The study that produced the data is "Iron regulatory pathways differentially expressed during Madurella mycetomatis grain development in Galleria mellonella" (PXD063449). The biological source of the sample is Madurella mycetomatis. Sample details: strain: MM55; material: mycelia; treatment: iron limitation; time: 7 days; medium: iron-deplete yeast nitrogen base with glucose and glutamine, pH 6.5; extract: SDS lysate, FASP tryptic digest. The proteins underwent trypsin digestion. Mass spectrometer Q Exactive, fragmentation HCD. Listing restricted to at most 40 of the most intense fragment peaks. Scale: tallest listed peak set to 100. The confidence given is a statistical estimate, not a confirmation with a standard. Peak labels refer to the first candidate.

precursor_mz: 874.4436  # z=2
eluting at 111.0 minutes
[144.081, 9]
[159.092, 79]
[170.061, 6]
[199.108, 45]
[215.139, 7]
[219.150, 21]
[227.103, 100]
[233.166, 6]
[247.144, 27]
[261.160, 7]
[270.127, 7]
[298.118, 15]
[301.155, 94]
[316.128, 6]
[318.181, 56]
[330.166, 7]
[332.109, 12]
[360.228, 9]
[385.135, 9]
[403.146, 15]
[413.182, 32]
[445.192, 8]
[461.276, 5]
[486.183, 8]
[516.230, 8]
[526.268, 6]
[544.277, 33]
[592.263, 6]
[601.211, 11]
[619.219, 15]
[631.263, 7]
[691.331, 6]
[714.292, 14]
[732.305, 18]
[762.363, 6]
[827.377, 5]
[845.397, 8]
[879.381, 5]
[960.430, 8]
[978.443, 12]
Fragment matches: 159.092 is immonium W | 219.150 is a2 | 247.144 is b2 | 318.181 is y2 | 330.166 is internal-ITD | 332.109 is internal-TDD | 360.228 is b3 | 403.146 is internal-TDDA | 413.182 is internal-PEW | 445.192 is internal-ITDD | 461.276 is b4 | 526.268 is y4-H2O | 544.277 is y4 | 691.331 is b6 | 762.363 is b7 | 845.397 is b8-H2O | 960.430 is b9-H2O | 978.443 is b9
Suggested sequence: VFITDDATDLIPEWL - very high, 99%
Molecular formula: C82H122N16O26
Theoretical neutral mass: 1746.8716 Da
Bonds covered: 8 of 14
Source protein: Heat shock protein 90 (MMYC01_207924, A0A175VT02)
Position in protein: 342-356
Organism: Madurella mycetomatis
Observed mass: 1746.873 Da
Order not shown by the fragments: V1-F2, T8-D9, P12-E13, W14-L15